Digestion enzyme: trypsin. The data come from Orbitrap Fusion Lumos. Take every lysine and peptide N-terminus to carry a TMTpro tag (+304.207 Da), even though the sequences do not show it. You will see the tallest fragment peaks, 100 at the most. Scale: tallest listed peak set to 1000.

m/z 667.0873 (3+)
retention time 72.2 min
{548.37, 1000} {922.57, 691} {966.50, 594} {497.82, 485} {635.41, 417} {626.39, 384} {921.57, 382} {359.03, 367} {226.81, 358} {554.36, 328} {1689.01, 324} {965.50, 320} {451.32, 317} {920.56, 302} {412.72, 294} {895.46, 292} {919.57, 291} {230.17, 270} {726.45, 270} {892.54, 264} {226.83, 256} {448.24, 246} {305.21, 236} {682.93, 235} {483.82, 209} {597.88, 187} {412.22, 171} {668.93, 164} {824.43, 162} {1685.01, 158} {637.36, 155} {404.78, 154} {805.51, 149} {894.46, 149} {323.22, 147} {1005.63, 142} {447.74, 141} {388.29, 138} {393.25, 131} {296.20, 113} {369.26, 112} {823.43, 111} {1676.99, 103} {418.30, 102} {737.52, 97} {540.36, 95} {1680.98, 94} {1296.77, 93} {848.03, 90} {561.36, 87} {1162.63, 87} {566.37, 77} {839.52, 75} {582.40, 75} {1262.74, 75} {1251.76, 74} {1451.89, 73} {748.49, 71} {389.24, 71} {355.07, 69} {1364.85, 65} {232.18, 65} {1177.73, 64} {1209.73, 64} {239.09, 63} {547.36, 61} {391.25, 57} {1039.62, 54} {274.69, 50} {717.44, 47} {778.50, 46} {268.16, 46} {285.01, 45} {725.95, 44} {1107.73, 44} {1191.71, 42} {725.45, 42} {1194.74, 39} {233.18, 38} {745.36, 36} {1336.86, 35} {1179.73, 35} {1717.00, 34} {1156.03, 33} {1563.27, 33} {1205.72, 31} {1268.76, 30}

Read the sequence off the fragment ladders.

The precursor ion at m/z 667.0873 carries charge 3+, so its neutral mass is 1998.240 Da.

Stepping through the y ions from the C-terminus, beginning from water plus a proton (19.018):
y1 451.32: +432.30 = K(+304.21)
y2 548.37: +97.05 = P
y3 635.41: +87.04 = S
y4 748.49: +113.08 = L/I
y5 805.51: +57.02 = G
y6 892.54: +87.03 = S
y7 1005.63: +113.09 = L/I
y8 1191.71: +186.08 = W
y9 1262.74: +71.03 = A
From the end of the y ladder to the whole peptide (MH+): 736.51 = K(+304.21) with the terminal +304.21

b ions read from the N-terminal end; the starting point is a proton (1.007):
b1 737.52: +736.51 = K(+304.21) with the terminal +304.21
b(n) 1251.76: +514.24 = an unresolved gap
b(n) 1364.85: +113.09 = L/I
b(n) 1451.89: +87.04 = S
From the last b ion to the whole peptide (MH+ - H2O): 529.35 = a mass that would fit K(+304.21) + P

The peptide assignment is KAWLSGLSPK, for which the calculated mass is 1998.245 Da. Note that the steps do not separate L from I.

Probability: 0.99
Assignments: y2 548.37, b3²⁺ 497.82, y3 635.41, b6²⁺ 626.39, b4²⁺ 554.36, y1 451.32, b8²⁺ 726.45, y6 892.54, tag ion 305.21, b7²⁺ 682.93, b5²⁺ 597.88, b2²⁺ 404.78, y5 805.51, y7 1005.63, b1²⁺ 369.26, b1 737.52, y9 1262.74, b6 1251.76, b8 1451.89, y4 748.49, b7 1364.85, b5-NH3 1177.73, y2²⁺ 274.69, b8-H2O²⁺ 717.44, y8 1191.71, a7 1336.86